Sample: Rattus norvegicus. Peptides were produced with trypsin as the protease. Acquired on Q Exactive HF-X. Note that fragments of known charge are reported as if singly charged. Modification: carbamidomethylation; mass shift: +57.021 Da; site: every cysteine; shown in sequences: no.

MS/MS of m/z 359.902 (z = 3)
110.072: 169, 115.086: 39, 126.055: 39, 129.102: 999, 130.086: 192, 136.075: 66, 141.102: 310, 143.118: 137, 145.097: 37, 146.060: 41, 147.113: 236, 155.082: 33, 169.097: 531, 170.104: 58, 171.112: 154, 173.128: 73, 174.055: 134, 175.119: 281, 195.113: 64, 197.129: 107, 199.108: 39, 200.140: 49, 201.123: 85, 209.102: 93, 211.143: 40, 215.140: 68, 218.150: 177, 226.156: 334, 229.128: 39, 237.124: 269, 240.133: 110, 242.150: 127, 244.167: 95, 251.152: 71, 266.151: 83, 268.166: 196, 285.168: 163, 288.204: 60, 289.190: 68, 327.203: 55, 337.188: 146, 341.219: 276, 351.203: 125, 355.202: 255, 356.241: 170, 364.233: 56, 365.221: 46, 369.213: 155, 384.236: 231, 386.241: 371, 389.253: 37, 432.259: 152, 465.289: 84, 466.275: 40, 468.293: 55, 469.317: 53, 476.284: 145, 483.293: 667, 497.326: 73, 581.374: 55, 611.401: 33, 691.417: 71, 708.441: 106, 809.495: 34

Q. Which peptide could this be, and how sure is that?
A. RQVILLHAK
ID confidence: very high

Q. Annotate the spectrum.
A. {"129.102": "y1-H2O", "147.113": "y1", "384.236": "b3", "130.086": "y1-NH3", "218.150": "y2", "356.241": "a3", "110.072": "Imm-H", "285.168": "b2", "201.123": "y2-NH3", "497.326": "b4", "581.374": "y5", "468.293": "y4", "200.140": "y2-H2O"}

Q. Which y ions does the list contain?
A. y1, y2, y4 and y5.

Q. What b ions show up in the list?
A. b2, b3 and b4.

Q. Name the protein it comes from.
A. Dephospho-CoA kinase domain-containing protein (Dcakd, Q6AY55), residues 187 to 195.